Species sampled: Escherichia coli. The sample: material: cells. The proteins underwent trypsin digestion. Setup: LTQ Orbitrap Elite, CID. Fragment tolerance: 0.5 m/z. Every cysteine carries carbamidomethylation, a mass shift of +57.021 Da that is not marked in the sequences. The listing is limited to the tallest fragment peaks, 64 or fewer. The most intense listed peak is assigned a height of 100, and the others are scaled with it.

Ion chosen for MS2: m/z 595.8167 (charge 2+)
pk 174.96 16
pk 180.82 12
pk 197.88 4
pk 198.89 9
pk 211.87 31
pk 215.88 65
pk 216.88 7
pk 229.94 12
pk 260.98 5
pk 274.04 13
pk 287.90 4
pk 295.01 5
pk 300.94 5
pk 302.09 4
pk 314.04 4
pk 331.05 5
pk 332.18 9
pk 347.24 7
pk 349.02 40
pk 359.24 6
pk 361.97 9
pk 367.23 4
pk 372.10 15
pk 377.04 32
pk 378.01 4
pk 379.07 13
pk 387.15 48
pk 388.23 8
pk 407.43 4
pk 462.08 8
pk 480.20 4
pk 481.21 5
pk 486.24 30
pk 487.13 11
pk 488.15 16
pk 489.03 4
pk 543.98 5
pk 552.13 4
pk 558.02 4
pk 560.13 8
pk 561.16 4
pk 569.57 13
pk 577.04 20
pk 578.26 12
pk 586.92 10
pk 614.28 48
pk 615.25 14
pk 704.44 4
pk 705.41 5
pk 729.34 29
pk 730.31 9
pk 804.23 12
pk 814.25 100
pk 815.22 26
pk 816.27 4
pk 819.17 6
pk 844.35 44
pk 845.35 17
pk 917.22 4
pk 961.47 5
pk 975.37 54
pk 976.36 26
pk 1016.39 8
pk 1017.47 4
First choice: SQMDDKVLVR, probability 0.99
Chemical formula: C49H87N15O17S; Calculated mass: 1189.6125 Da; Share of listed intensity explained: 55%; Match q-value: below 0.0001; Precursor neutral mass: 1189.619 Da
Peak annotations:
174.96  y1
197.88  b2-H2O
198.89  b2-NH3
215.88  b2
274.04  y2
387.15  y3
388.23  y3 13C
462.08  b4
486.24  y4
487.13  y4 13C
488.15  y8^2+
552.13  y9^2+
560.13  b5-NH3
577.04  b5
586.92  prec-H2O^2+
614.28  y5
615.25  y5 13C
729.34  y6
730.31  y6 13C
804.23  b7
844.35  y7
845.35  y7 13C
917.22  b8
975.37  y8
976.36  y8 13C
1016.39  b9
1017.47  b9 13C